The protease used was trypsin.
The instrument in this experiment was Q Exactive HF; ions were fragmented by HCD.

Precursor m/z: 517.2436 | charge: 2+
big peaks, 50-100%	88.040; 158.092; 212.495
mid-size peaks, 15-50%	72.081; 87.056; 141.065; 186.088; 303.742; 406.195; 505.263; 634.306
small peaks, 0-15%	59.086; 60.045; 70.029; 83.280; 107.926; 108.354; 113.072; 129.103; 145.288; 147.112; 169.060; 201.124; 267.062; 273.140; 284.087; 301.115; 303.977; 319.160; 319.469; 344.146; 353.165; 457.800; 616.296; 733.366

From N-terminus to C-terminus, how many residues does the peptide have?
10 residues long.

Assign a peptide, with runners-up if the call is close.
NADVEVSGDK (confidence 99%)

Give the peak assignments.
mz,ion
158.09,a2
88.04,Imm-D
186.09,b2
406.20,y4
87.06,a1
72.08,Imm-V
505.26,y5
634.31,y6
169.06,b2-NH3
301.12,b3
319.16,y3
344.15,DVE internal
60.05,Imm-S
616.30,y6-H2O
733.37,y7
147.11,y1
129.10,y1-H2O
284.09,b3-NH3

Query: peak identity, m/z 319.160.
The peak at m/z 319.160 is the ion y3, which here means the last 3 residues (GDK), charge 1+.

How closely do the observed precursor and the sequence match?
The error is +0.3 ppm, given a calculated m/z of 517.2435.

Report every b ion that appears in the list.
b2 and b3.

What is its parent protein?
Acetate kinase (ackA, A0A3F3GYV1), residues 55 to 64.